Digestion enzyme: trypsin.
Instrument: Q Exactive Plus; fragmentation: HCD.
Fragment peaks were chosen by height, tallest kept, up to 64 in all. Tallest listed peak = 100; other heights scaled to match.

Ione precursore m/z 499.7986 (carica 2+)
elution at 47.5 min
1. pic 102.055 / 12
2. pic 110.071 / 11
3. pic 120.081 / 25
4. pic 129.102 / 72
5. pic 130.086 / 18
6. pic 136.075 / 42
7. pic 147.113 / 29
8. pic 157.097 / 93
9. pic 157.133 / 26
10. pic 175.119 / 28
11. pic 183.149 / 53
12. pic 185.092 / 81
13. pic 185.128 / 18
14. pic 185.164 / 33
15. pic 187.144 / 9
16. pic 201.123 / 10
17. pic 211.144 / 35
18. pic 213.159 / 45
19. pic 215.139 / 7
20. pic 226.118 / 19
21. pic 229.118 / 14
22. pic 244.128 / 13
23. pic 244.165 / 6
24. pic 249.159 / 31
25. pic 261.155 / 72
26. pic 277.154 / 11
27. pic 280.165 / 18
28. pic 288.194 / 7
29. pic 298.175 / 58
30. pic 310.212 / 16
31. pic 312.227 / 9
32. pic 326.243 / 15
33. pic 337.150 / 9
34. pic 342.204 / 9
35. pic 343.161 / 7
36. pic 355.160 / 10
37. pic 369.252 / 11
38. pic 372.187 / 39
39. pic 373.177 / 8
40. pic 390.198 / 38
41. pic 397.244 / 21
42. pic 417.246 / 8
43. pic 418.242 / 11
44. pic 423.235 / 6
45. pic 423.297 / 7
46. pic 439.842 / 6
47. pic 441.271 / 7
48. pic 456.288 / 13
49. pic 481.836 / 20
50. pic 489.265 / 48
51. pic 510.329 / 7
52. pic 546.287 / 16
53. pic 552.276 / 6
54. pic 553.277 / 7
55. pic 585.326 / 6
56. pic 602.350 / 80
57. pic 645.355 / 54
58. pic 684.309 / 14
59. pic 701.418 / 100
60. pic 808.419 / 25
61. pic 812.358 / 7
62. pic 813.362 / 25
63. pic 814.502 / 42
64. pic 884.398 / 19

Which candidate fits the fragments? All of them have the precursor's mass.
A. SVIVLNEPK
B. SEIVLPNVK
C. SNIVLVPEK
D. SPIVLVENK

Option D. b and y ions matched in the spectrum: 4 for A, 2 for B, 2 for C and 11 for D.

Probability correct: 0.99
Ion assignments: {"imm E": 102.055, "y1-H2O": 129.102, "y1-NH3": 130.086, "y1": 147.113, "a2": 157.097, "int. PI-CO": 183.149, "b2": 185.092, "int. IV-CO": 185.164, "int. VE-CO": 201.123, "int. PI": 211.144, "int. IV": 213.159, "int. VE": 229.118, "y2-NH3": 244.128, "y2": 261.155, "b3-H2O": 280.165, "b3": 298.175, "int. PIV": 310.212, "int. VLV": 312.227, "int. IVL": 326.243, "y6-H2O^2": 342.204, "int. VEN": 343.161, "a4": 369.252, "y3-H2O": 372.187, "y3": 390.198, "b4": 397.244, "int. PIVL": 423.297, "int. VLVE": 441.271, "y4": 489.265, "b5": 510.329, "y5-NH3": 585.326, "y5": 602.350, "y6": 701.418, "y7": 814.502}